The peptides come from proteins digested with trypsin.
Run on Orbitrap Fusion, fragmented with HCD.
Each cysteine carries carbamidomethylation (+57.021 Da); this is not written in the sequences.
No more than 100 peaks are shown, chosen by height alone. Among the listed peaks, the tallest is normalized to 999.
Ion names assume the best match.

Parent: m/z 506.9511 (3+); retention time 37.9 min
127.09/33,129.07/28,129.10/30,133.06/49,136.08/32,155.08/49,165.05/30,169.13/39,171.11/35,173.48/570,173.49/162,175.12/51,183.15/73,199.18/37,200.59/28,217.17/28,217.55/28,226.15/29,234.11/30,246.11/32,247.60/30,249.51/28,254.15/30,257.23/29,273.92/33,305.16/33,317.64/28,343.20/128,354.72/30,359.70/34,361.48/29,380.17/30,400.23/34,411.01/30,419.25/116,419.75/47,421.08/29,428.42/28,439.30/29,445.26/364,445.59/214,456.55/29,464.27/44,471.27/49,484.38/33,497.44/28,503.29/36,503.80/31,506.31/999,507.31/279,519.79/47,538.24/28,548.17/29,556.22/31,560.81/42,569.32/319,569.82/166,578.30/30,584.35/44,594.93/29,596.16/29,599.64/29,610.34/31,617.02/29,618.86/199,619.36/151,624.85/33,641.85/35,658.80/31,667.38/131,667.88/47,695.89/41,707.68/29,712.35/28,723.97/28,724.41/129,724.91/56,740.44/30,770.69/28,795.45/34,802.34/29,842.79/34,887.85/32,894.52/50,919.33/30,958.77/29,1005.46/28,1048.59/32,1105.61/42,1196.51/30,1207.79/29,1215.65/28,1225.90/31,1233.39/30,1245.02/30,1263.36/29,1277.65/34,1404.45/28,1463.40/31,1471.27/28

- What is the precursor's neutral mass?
  Take the m/z, subtract 1.00728, multiply what remains by 3, and you get 1517.831 Da.

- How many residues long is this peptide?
  15 residues in total.

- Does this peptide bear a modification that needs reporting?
  No, none.

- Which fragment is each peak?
  133.06 y_1, 343.20 y_3, 519.79 y_9^2, 569.32 y_10^2, 618.86 y_11^2, 667.38 y_12^2, 445.26 y_12^3, 695.89 y_13^2, 464.27 y_13^3, 724.41 y_14^2, 129.07 b_2, 560.81 y_10-17^2, 610.34 y_11-17^2, 254.15 int. GPV, 445.59 y_12^3 iso1, 569.82 y_10^2 iso1, 619.36 y_11^2 iso1, 667.88 y_12^2 iso1, 724.91 y_14^2 iso1

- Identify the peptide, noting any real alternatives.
  AGGPVVRPQEGKPIN
Match probability: 99%